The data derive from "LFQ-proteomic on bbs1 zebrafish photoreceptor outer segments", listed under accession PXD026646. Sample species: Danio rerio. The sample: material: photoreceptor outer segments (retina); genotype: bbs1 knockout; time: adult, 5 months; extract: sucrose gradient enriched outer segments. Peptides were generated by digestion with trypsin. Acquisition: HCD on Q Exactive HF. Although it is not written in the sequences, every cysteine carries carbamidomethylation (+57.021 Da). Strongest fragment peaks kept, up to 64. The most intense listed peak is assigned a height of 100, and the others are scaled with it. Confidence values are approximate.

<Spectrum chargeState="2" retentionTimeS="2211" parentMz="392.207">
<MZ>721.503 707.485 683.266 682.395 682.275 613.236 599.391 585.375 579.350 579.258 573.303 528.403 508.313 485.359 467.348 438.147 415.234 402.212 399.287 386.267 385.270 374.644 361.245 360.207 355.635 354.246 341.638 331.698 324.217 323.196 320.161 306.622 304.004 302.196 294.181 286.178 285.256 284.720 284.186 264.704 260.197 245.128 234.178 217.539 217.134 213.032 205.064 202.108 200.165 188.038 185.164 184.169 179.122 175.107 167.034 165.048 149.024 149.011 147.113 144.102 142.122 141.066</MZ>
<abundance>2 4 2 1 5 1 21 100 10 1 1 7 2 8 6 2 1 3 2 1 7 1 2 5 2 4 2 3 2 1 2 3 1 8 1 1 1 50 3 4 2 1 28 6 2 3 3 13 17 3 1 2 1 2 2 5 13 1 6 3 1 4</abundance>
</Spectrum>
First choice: GM[Oxidation]AFTLK - strong
Modified residues: oxidation on M2; Calculated mass: 782.3997 Da; Backbone bonds with an ion: 5 of 6; Protein match: NAD-dependent malic enzyme, mitochondrial isoform X1 (me2, A0AC58JIG3); Observed mass: 782.399 Da
Marked peaks:
| m/z | ion |
|---|---|
| 141.07 | b2-CH4SO |
| 147.11 | y1 |
| 205.06 | b2 |
| 260.20 | y2 |
| 360.21 | p-CH4SO++ |
| 361.25 | y3 |
| 508.31 | y4 |
| 573.30 | b6-CH4SO |
| 579.35 | y5 |